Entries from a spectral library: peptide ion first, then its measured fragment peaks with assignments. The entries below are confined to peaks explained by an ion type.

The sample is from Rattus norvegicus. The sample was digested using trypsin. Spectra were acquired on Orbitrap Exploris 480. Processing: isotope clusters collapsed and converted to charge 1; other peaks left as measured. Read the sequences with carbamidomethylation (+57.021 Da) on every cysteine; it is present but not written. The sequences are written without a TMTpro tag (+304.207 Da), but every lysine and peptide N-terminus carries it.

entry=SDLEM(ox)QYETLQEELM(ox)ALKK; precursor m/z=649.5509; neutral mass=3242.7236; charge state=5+
Mass I(rel) label
136.075 1000 immonium Y
305.214 216 tag ion
442.313 223 y2²⁺
451.319 890 y1
498.855 441 y3²⁺
507.272 327 b2
620.357 483 b3
728.951 137 y7²⁺
749.398 912 b4
1024.500 92 b6
1067.740 762 y4
1214.774 451 y5
END
Estimated probability: 0.99

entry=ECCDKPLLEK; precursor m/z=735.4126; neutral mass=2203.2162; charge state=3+
Mass I(rel) label
305.213 282 tag ion
434.255 153 b1
451.320 289 y1
580.360 193 y2
594.283 42 b2
693.444 231 y3
812.934 59 b8²⁺
869.342 476 b4
885.570 39 y5-H2O
903.580 525 y5
1273.647 68 a5
1301.643 308 b5
1335.883 283 y6
1511.775 205 b7
1753.903 83 b9
1770.961 58 y9
2204.210 1000 parent
END
Estimated probability: 0.99